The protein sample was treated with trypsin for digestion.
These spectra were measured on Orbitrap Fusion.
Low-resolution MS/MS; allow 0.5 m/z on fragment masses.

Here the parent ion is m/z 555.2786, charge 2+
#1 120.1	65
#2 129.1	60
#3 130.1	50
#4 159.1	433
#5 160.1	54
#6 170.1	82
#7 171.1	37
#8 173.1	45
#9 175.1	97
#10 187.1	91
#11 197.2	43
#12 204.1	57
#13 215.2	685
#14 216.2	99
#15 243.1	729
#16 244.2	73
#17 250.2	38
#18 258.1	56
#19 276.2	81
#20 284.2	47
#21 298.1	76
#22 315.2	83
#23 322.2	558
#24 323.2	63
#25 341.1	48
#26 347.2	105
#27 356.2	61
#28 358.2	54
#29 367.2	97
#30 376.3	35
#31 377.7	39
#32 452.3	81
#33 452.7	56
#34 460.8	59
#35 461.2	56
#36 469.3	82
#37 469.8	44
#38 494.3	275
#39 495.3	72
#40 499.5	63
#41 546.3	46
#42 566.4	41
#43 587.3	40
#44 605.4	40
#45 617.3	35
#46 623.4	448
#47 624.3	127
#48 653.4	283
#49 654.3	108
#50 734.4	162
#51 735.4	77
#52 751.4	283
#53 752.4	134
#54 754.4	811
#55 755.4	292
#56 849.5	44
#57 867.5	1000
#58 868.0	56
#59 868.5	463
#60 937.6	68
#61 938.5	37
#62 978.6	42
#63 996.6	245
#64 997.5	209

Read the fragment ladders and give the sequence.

The precursor is at m/z 555.2786, its charge is 2+, and its neutral mass is 1108.543 Da.

In the y series, reading runs from the C-terminus and begins at water plus a proton (19.018):
y1 175.1: +156.1 = R
y2 322.2: +147.1 = F
y4 566.4: +244.2 = a mass that would fit D + E, or F + P, or L/I + M, or M(+15.99) + P
y5 653.4: +87.0 = S
y6 754.4: +101.0 = T
y7 867.5: +113.1 = L/I
y8 996.6: +129.1 = E
Between the last y ion and the whole peptide (MH+): 112.9 = L/I

b series, read from the N-terminus, starting from a proton (1.007):
b2 243.1: +242.1 = a mass that would fit E + L/I, or K/Q + N
b3 356.2: +113.1 = L/I

Result: LELTS{244.2}FR, incomplete where a mass is shown. Mass does not tell L from I, so L stands for either.

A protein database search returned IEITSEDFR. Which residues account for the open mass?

244.2 Da is ED, whose residues add up to 244.070.
The whole peptide comes to 1108.540 Da, against 1108.543 measured.

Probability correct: 99%
Peaks accounted for: 120.1 immonium F, 175.1 y1, 215.2 a2, 243.1 b2, 322.2 y2, 356.2 b3, 377.7 y6++, 566.4 y4, 653.4 y5, 654.3 y5 iso1, 754.4 y6, 755.4 y6 iso1, 849.5 y7-H2O, 867.5 y7, 978.6 y8-H2O, 996.6 y8